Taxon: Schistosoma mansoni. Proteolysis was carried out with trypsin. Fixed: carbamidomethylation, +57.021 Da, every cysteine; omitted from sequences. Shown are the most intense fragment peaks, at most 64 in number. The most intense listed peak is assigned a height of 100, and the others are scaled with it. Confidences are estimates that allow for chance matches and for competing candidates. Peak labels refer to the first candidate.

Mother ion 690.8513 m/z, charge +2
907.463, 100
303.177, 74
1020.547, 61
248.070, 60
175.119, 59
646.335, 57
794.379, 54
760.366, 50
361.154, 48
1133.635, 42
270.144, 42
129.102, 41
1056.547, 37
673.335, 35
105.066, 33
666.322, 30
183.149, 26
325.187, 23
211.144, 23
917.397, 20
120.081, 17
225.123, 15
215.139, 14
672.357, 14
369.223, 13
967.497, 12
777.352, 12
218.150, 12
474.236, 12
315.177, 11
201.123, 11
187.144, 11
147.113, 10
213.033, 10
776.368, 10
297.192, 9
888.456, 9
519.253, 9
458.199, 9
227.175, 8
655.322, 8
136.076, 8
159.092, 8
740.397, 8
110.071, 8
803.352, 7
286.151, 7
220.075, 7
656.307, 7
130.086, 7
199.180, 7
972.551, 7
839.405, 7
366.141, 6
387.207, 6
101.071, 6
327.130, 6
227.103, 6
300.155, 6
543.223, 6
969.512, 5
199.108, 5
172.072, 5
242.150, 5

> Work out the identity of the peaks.
175.119: y1 +R; 303.177: y2 +Q; 519.253: y4 +TD; 666.322: y5 +F; 794.379: y6 +Q; 907.463: y7 +L; 1020.547: y8 +L; 1133.635: y9 +L; 248.070: b2 +SC; 361.154: b3 +L; 474.236: b4 +L; 286.151: y2-NH3; 776.368: y6-H2O; 777.352: y6-NH3; 220.075: a2; 199.180: int LL-CO; 227.175: int LL; 242.150: int LQ; 387.207: int CLL; 101.071: immonium Q; 120.081: immonium F

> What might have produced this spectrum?
SCLLLQFTDQR 99%